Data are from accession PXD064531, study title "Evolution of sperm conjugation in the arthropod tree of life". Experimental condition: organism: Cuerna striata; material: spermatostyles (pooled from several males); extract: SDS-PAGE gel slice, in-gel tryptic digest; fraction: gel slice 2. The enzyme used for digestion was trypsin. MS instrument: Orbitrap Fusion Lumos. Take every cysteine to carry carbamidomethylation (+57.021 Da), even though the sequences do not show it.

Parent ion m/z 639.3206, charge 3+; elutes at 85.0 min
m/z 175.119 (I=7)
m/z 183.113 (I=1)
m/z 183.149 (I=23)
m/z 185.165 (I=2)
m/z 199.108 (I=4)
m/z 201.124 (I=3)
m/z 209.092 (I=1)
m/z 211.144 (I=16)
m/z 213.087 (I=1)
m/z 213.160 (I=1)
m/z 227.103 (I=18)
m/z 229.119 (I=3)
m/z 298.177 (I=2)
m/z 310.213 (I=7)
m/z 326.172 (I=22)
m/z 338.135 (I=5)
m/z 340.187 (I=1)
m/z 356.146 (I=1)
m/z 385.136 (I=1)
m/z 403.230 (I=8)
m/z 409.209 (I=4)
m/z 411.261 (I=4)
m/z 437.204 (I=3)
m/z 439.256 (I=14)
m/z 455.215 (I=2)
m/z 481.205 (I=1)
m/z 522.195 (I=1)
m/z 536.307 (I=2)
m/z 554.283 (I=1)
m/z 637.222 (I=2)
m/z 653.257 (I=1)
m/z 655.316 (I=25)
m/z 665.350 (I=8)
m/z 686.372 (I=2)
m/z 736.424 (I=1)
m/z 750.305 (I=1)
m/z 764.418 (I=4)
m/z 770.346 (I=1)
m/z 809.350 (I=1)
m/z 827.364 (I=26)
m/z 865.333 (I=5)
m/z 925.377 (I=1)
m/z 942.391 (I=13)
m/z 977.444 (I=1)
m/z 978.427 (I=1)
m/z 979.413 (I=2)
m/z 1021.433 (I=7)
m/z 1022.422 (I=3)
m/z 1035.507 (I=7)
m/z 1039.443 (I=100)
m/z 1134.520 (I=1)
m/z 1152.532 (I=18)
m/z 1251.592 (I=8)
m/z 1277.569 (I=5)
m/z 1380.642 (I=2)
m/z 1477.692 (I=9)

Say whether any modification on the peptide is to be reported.
No, none to report.

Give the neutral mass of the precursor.
Subtract 1.00728 from the m/z and multiply the result by 3: 1914.940 Da.

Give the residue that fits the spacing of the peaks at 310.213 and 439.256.
A gap of 129.043 fits glutamate (E), residue mass 129.043.

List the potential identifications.
PIVEPEVLPDGDHDLDR, very strong

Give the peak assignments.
{"175.119": "y1", "183.149": "a2", "185.165": "internal-IV-CO", "199.108": "internal-EP-CO", "201.124": "internal-VE-CO", "209.092": "internal-EP-H2O", "211.144": "b2", "213.087": "internal-PD", "213.160": "internal-IV", "227.103": "internal-EP", "229.119": "internal-VE", "310.213": "b3", "326.172": "internal-VEP", "338.135": "internal-EPE-H2O", "356.146": "internal-EPE", "385.136": "internal-PDGD", "403.230": "y3", "411.261": "a4", "439.256": "b4", "455.215": "internal-VEPE", "481.205": "internal-DHDL", "522.195": "internal-PDGDH", "536.307": "b5", "637.222": "internal-PDGDHD", "655.316": "y5", "665.350": "b6", "736.424": "a7", "764.418": "b7", "770.346": "y6", "809.350": "y7-H2O", "827.364": "y7", "942.391": "y8", "1021.433": "y9-H2O", "1022.422": "y9-NH3", "1039.443": "y9", "1134.520": "y10-H2O", "1152.532": "y10", "1251.592": "y11", "1380.642": "y12", "1477.692": "y13"}